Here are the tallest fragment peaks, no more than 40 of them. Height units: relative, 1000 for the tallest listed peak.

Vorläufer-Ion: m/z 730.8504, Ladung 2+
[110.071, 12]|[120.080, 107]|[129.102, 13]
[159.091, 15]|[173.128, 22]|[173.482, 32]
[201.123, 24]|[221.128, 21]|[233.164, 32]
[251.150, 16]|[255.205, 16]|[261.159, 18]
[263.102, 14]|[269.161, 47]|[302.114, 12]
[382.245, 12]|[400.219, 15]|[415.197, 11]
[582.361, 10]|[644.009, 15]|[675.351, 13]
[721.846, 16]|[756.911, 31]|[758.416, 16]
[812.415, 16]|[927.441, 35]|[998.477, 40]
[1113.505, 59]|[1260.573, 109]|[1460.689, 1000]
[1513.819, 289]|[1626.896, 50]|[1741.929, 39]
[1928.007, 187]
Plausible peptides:
1. VTFDADDDSIIHL (0.99)
Modified residues: none
Precursor mass error: +2.2 ppm
Share of listed intensity explained: 65%
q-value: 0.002
From protein: Kinesin-like protein KIFC3 (KIFC3, Q9BVG8)
Residues: 469-481
Protein's organism: Homo sapiens
Precursor neutral mass: 1459.686 Da
Order not shown by the fragments: V1-T2, S9-I10, H12-L13
Assigned peaks: {"y2": 269.161, "y3": 382.245, "y5": 582.361, "y7": 812.415, "y8": 927.441, "y9": 998.477, "y10": 1113.505, "y11": 1260.573, "b2": 201.123, "y2-18": 251.150, "a2": 173.128, "p-18(2+)": 721.846, "p": 1460.689, "immonium H": 110.071, "immonium F": 120.080}

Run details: The sample is from Homo sapiens. Experimental condition: run type: fraction series; strain: SK-N-MC expressing HLA-A*02:01; material: cells; health: Ewing sarcoma; treatment: untreated; extract: HLA class I peptides (bb7.2 immunoprecipitation); fraction: 10. The peptides went into the measurement without being digested by a protease. Acquisition was done on Orbitrap Fusion.